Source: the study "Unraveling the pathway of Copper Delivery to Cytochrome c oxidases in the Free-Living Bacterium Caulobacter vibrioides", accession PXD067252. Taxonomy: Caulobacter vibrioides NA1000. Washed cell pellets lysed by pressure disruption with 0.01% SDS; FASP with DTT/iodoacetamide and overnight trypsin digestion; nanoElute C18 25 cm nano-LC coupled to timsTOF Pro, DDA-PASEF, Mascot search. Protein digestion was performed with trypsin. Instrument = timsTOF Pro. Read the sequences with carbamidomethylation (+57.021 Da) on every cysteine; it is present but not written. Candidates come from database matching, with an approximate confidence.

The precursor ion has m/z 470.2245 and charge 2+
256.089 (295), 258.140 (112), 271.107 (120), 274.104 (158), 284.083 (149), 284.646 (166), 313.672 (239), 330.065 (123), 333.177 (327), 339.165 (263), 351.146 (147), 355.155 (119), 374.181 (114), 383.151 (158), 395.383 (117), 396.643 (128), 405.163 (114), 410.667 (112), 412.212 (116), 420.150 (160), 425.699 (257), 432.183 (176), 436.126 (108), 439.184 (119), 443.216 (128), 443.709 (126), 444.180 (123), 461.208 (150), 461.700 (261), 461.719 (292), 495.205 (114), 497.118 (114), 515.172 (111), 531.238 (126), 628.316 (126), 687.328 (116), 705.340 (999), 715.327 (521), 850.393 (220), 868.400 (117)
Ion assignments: y3+ = 333.18, y7+ = 705.34, y8+ = 868.40, y7-H2O+ = 687.33, y8-H2O+ = 850.39, y8-H2O++ = 425.70, precursor-NH3++ = 461.72, int(SGE) = 274.10
Match: AYSGEVADK - good
Precursor mass error: -0.1 ppm
Share of listed intensity explained: 33%
Backbone bonds with an ion: 3 of 8
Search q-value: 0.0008
Protein: Long-chain fatty acid transport protein (CCNA_02179, A0A0H3CA13)
Protein positions: 41-49
Species: Caulobacter vibrioides
Order taken from the database: S3-V6, A7-K9